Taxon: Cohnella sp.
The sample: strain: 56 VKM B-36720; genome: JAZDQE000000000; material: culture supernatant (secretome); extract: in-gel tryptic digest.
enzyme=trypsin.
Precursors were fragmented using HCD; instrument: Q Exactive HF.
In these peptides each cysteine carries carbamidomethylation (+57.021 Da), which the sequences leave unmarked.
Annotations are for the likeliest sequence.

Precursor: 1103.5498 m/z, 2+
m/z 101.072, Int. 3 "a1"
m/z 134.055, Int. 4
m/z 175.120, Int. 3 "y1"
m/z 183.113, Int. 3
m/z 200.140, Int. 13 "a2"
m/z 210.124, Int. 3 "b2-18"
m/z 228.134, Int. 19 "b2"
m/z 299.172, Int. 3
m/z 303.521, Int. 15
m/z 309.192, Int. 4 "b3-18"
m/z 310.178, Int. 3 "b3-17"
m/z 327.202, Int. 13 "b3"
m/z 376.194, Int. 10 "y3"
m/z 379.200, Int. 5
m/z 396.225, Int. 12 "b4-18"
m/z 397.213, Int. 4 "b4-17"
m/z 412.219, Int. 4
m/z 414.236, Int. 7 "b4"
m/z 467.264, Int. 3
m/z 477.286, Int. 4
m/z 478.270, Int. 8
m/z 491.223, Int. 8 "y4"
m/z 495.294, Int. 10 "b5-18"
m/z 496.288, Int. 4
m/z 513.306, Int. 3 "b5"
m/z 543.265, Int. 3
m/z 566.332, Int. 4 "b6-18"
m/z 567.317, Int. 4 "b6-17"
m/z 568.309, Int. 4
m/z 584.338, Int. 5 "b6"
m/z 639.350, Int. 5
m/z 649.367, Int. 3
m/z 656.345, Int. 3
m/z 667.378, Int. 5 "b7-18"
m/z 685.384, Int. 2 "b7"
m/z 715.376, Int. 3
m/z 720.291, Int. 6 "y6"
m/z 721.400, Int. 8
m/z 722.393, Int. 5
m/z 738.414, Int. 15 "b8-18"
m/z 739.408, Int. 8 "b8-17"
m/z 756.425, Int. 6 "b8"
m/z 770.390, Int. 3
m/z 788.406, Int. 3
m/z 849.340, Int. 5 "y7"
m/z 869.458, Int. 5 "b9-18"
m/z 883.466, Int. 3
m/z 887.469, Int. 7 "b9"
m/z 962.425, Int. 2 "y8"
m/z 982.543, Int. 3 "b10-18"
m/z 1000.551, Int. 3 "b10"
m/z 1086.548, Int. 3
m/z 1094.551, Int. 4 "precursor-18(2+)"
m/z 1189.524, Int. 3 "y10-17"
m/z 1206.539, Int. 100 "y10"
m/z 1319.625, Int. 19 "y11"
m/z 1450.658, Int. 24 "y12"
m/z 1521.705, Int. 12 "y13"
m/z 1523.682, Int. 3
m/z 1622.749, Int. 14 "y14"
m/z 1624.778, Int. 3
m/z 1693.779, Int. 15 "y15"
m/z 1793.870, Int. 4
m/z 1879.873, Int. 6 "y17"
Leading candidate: QVVSVATAMIPFLENDDSNR
Chance of being right: 99%
Other possibilities: none found
Modifications: none
Chemical formula: C94H152N26O33S
Monoisotopic mass: 2205.0736 Da
Share of listed intensity explained: 78%
Bonds covered: 15 of 19
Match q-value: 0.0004
Observed mass: 2205.085 Da
Residues the ladder does not order: Q1-V2, P11-F12, N15-D16, S18-N19